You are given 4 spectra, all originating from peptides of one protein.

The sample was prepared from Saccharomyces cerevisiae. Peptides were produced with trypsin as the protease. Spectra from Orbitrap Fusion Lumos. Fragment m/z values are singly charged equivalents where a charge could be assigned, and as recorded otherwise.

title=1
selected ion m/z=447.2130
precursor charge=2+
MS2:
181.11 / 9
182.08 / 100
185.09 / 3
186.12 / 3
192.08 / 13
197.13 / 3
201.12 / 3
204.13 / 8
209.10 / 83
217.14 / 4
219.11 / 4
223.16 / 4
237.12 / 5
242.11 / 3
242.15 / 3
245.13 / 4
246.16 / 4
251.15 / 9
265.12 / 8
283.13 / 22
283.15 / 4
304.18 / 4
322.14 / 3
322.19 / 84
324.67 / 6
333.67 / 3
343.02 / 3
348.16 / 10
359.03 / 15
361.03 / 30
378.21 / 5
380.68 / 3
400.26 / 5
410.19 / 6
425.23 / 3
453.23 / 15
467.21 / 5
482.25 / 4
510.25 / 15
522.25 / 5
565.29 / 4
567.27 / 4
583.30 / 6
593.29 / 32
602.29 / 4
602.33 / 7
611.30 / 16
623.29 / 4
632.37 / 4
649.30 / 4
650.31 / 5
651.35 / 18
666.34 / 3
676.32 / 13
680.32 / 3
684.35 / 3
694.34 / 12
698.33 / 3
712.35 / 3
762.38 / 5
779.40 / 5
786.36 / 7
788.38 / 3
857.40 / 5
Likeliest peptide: AHLMGTTY
Match probability: 0.99
Peaks accounted for:
m/z 182.08: y(1)
m/z 322.19: b(3)
m/z 209.10: b(2)
m/z 593.29: b(6)-H2O
m/z 283.13: y(2)
m/z 611.30: b(6)
m/z 510.25: b(5)
m/z 453.23: b(4)
m/z 694.34: b(7)-H2O
m/z 251.15: internal HL
m/z 181.11: a(2)
m/z 265.12: y(2)-H2O
m/z 583.30: a(6)
m/z 304.18: b(3)-H2O
m/z 223.16: internal HL-CO
m/z 217.14: internal LM-CO
m/z 245.13: internal LM
m/z 482.25: a(5)
m/z 684.35: a(7)
m/z 712.35: b(7)
m/z 425.23: a(4)

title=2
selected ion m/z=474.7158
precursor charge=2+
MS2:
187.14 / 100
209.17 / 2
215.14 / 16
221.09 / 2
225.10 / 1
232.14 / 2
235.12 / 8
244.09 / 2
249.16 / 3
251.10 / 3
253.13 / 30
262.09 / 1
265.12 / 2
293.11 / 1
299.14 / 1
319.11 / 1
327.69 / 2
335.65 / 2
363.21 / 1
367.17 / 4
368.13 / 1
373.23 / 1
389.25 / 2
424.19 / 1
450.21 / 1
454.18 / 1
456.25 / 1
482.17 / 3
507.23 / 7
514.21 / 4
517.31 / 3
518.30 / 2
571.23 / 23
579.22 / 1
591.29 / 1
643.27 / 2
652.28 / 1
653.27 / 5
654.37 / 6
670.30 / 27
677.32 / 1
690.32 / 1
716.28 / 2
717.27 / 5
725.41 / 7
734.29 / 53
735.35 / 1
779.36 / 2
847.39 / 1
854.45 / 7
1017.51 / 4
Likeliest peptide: TLYGM(ox)NPH
Match probability: 0.99
Peaks accounted for:
m/z 187.14: a(2)
m/z 734.29: y(6)
m/z 253.13: y(2)
m/z 670.30: y(6)-CH4SO
m/z 571.23: y(5)
m/z 215.14: b(2)
m/z 235.12: y(2)-H2O
m/z 507.23: y(5)-CH4SO
m/z 717.27: y(6)-NH3
m/z 367.17: y(3)
m/z 514.21: y(4)
m/z 482.17: internal YGM(ox)N
m/z 221.09: internal YG
m/z 424.19: y(7) 2+
m/z 450.21: y(4)-CH4SO
m/z 319.11: internal GM(ox)N
m/z 368.13: internal YGM(ox)
m/z 262.09: internal M(ox)N
m/z 847.39: y(7)

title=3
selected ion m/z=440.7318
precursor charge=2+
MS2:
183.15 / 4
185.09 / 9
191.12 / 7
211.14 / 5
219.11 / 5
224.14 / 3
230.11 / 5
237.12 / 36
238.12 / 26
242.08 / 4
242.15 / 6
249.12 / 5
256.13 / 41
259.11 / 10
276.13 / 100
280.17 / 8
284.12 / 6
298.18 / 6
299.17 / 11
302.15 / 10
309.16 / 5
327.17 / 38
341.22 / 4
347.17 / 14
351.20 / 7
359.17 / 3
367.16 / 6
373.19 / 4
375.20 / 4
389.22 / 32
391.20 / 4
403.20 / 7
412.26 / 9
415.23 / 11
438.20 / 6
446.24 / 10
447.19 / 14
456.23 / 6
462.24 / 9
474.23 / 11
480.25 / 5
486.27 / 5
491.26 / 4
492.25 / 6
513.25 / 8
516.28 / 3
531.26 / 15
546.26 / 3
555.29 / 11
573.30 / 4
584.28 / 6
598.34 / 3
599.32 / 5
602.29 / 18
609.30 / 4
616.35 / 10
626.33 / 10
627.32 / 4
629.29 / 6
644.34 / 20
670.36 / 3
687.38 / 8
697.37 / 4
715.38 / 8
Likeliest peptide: FQLPSAAF
Match probability: 0.99
Peaks accounted for:
m/z 276.13: b(2)
m/z 256.13: internal PSA
m/z 327.17: internal PSAA
m/z 237.12: y(2)
m/z 389.22: b(3)
m/z 238.12: internal PSA-H2O
m/z 644.34: b(6)
m/z 555.29: b(5)-H2O
m/z 474.23: y(5)-H2O
m/z 626.33: b(6)-H2O
m/z 616.35: a(6)
m/z 259.11: b(2)-NH3
m/z 687.38: a(7)
m/z 280.17: internal LPS-H2O
m/z 715.38: b(7)
m/z 298.18: internal LPS
m/z 492.25: y(5)
m/z 230.11: internal SAA
m/z 219.11: y(2)-H2O
m/z 486.27: b(4)
m/z 697.37: b(7)-H2O
m/z 573.30: b(5)
m/z 627.32: b(6)-NH3

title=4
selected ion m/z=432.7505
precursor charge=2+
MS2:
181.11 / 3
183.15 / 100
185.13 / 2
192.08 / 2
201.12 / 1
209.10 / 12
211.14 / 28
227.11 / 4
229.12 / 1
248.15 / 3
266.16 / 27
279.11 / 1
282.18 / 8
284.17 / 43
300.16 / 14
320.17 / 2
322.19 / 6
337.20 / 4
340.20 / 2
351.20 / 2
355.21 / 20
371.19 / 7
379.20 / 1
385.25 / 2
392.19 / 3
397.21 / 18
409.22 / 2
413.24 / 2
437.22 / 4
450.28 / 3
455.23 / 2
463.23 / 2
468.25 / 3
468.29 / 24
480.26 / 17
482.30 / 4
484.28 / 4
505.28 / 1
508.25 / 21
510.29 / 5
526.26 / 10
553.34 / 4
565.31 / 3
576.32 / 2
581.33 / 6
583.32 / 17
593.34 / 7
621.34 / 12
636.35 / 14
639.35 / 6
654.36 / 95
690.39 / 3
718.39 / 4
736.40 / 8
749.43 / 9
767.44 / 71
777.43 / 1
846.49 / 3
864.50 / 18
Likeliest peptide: PLADIAHK
Match probability: 0.99
Peaks accounted for:
m/z 183.15: a(2)
m/z 654.36: y(6)
m/z 767.44: y(7)
m/z 284.17: y(2)
m/z 211.14: b(2)
m/z 266.16: y(2)-H2O
m/z 468.29: y(4)
m/z 355.21: y(3)
m/z 397.21: b(4)
m/z 864.50: precursor
m/z 583.32: y(5)
m/z 636.35: y(6)-H2O
m/z 300.16: internal LAD
m/z 209.10: internal AH
m/z 749.43: y(7)-H2O
m/z 282.18: b(3)
m/z 371.19: internal ADIA
m/z 322.19: internal IAH
m/z 581.33: b(6)
m/z 510.29: b(5)
m/z 437.22: internal DIAH
m/z 337.20: y(3)-H2O
m/z 482.30: a(5)
m/z 718.39: b(7)
m/z 553.34: a(6)
m/z 450.28: y(4)-H2O
m/z 181.11: internal AH-CO
m/z 690.39: a(7)
m/z 565.31: y(5)-H2O
m/z 413.24: internal LADI
m/z 185.13: internal LA
m/z 229.12: internal DI
m/z 379.20: b(4)-H2O
m/z 201.12: internal DI-CO

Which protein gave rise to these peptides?
Acetyl-CoA carboxylase (ACC1, Q00955).